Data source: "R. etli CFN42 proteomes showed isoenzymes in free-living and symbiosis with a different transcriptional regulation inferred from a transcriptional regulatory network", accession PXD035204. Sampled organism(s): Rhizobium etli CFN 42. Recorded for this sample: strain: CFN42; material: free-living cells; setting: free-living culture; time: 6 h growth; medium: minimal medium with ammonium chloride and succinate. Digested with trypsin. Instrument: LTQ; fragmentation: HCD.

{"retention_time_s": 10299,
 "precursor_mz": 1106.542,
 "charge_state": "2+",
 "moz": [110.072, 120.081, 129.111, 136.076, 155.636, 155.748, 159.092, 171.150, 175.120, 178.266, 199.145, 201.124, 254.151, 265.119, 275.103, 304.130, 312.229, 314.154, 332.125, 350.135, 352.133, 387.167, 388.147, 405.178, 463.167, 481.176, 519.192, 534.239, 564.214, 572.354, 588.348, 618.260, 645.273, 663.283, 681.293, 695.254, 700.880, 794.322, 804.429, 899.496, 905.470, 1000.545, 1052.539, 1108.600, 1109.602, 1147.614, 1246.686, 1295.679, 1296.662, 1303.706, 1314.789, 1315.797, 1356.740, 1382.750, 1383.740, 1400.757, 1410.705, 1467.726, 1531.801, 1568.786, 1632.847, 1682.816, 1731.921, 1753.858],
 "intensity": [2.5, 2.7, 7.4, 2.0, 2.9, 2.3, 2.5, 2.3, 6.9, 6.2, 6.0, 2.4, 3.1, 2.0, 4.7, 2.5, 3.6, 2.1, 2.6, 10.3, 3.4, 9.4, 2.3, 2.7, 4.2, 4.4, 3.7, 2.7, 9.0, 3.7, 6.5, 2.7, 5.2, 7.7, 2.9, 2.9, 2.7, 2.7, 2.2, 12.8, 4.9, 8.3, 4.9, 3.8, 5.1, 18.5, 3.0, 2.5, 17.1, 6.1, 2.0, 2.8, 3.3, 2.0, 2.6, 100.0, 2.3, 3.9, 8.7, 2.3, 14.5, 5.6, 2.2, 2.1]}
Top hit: EYGMVTMPGVFTPTEALAAAR 99%
Modified residues: none; Bond coverage: 12 of 20
Interpreted peaks:
y1+	175.120
y6+	572.354
y9+	899.496
y10+	1000.545
y11+	1147.614
y12+	1246.686
y13+	1303.706
y14+	1400.757
y14++	700.880
y15+	1531.801
y16+	1632.847
y17+	1731.921
b3+	350.135
b4+	481.176
b6+	681.293
y14-H2O+	1382.750
y14-NH3+	1383.740
b2-H2O+	275.103
b3-H2O+	332.125
b4-H2O+	463.167
b6-H2O+	663.283
b7-H2O+	794.322
a2+	265.119
internal VT	201.124
internal PGV	254.151
internal YGM	352.133
immonium F	120.081
immonium Y	136.076
Another precursor seems to contribute: VVIFAGGTGNPFFTTDSAAALR, charge 2, m/z 1106.57; its peaks: b2+ 199.145, b3+ 312.229, y6+ 588.348, y8+ 804.429, y9+ 905.470, y10+ 1052.539, y12+ 1296.662, y13+ 1410.705, y14+ 1467.726, y17+ 1682.816, y18+ 1753.858